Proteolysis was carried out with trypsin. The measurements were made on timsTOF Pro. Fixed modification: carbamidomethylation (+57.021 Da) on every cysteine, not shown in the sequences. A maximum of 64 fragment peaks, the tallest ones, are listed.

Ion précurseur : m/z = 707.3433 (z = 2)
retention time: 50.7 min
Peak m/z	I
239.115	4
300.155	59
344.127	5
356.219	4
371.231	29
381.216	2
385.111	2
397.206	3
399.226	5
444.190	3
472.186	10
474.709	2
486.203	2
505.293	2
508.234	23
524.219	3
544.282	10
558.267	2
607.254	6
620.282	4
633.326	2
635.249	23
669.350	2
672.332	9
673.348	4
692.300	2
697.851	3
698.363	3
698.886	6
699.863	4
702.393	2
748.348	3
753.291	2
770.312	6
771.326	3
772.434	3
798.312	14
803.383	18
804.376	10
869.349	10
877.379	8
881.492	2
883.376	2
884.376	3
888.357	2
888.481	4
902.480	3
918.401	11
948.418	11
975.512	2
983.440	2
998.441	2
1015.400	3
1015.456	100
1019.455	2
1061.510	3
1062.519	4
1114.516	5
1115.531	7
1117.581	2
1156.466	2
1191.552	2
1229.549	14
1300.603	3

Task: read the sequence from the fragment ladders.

Taking the precursor at m/z 707.3433 with its charge of 2+, we get a neutral mass of 1412.672 Da.

From a start of water plus a proton (19.018), the y ions read from the C-terminal end:
y? 381.216: +362.198 = residues not identified by this step
y? 544.282: +163.066 = Y
y? 672.332: +128.050 = Q
y? 803.383: +131.051 = M
y? 918.401: +115.018 = D
y? 1015.456: +97.055 = P
y? 1114.516: +99.060 = V
y? 1229.549: +115.033 = D
y? 1300.603: +71.054 = A
From the last y ion up to MH+: 113.08 = L/I

b ladder (N-terminus first), start = proton (1.007):
b? 300.155: +299.148 = a mass that would fit L/I + W
b? 399.226: +99.071 = V

From these steps alone: LADVPDMQY{362.198}. Leu and Ile weigh the same, so both are written L.

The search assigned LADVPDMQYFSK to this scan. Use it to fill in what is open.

- FSK: calculated 362.195, observed 362.198
Peptide mass: 1412.665 Da (calculated).

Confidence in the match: very high
Peak annotations: 300.16: b(3); 344.13: int. PDM; 371.23: a(4); 381.22: y(3); 399.23: b(4); 472.19: int. PDMQ; 508.23: y(8)^2; 544.28: y(4); 635.25: int. PDMQY; 672.33: y(5); 803.38: y(6); 918.40: y(7); 998.44: y(8)-17; 1015.46: y(8); 1114.52: y(9); 1229.55: y(10); 1300.60: y(11)